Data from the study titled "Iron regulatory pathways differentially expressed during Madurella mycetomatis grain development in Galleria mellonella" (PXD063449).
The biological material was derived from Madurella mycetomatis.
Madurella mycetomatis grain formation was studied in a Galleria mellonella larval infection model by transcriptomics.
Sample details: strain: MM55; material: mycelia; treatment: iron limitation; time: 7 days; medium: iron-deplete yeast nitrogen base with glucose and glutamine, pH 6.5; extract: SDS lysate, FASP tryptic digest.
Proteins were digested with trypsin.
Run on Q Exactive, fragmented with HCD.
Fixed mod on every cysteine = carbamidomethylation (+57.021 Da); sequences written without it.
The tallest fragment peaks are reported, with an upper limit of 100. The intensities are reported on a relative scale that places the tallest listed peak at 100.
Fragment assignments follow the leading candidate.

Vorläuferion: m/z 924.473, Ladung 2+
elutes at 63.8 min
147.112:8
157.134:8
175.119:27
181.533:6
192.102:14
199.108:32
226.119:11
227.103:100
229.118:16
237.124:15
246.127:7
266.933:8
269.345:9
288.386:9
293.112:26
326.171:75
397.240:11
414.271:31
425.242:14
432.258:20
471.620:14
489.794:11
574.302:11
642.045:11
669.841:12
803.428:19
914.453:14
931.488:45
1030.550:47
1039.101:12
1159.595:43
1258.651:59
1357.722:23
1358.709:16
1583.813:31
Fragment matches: 175.119 [y1] | 199.108 [internal TP] | 227.103 [internal PE] | 229.118 [internal EV] | 237.124 [a2] | 326.171 [internal PEV] | 425.242 [internal PEVV] | 432.258 [y4] | 803.428 [y7] | 914.453 [y8-NH3] | 931.488 [y8] | 1030.550 [y9] | 1159.595 [y10] | 1258.651 [y11] | 1357.722 [y12] | 1583.813 [y14]
Call: YTPEVVEVQELEASVR
Confidence: 0.99
Modified residues: none
Chemical formula: C81H130N20O29
Source protein: Deoxyuridine 5'-triphosphate nucleotidohydrolase (MMYC01_206080, A0A175W365)
Protein's organism: Madurella mycetomatis
Order not fixed by the main ion series: Y1-T2, P3-E4, E10-E12, A13-V15